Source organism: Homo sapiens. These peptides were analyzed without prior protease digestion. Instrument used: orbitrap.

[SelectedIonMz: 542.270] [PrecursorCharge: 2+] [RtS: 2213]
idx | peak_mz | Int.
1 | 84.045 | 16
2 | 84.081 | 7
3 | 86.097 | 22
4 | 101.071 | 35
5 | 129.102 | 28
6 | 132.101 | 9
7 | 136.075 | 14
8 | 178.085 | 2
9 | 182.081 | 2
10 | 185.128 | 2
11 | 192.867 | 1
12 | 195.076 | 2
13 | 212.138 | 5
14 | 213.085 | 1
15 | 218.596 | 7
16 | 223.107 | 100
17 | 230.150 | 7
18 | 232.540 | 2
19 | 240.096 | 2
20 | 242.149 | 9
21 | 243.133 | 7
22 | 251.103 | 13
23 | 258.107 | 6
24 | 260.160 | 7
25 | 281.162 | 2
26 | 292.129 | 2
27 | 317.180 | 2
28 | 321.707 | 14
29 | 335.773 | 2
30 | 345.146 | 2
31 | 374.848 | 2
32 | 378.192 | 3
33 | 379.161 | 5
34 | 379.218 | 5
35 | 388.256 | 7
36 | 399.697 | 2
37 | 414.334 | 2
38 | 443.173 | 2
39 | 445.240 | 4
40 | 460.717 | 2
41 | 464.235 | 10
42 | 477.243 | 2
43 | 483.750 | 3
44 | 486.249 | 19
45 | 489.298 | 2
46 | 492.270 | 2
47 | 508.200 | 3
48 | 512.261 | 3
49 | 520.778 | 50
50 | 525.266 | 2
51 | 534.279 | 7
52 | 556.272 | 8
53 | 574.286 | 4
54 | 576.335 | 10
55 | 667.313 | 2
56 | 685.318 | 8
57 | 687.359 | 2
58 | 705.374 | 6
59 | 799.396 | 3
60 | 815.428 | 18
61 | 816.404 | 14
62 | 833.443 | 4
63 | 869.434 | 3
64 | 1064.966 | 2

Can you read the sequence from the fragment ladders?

The neutral mass of the precursor (m/z 542.270, 2+) is 1082.525 Da.

y series, C-terminal end first, starting from the mass of water plus a proton (19.018):
y1 132.101: +113.083 = L/I
y2 260.160: +128.059 = Q
y3 388.256: +128.096 = K
y4 489.298: +101.042 = T
y5 576.335: +87.037 = S
y6 705.374: +129.039 = E
y7 833.443: +128.069 = Q
Remainder from the last y ion to MH+: 250.09 = a gap (could be C + F, or S + Y, in either order)

In the b series, reading runs from the N-terminus and begins at a proton (1.007):
b2 251.103: +250.096 = a gap (could be C + F, or S + Y, in either order)
b3 379.161: +128.058 = Q
b4 508.200: +129.039 = E

What the steps support is [gap 250.096]QESTKQL; they leave the rest open. L = Leu or Ile.

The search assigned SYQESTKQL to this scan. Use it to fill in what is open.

SY weighs 250.095, for the gap of 250.096.
Its calculated mass is 1082.524 Da, and the precursor gives 1082.525.

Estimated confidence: near certain
Fragment ions:
84.045	immonium E-H2O
84.081	immonium K-NH3
86.097	immonium L/I
101.071	immonium Q
132.101	y1
136.075	immonium Y
212.138	internal-TK-H2O
223.107	a2
230.150	internal-TK
240.096	internal-QE-H2O
242.149	y2-H2O
243.133	y2-NH3
251.103	b2
258.107	internal-QE
260.160	y2
292.129	internal-YQ
317.180	internal-STK
379.161	b3
388.256	y3
445.240	internal-STKQ
489.298	y4
508.200	b4
576.335	y5
687.359	y6-H2O
705.374	y6
815.428	y7-H2O
816.404	y7-NH3
833.443	y7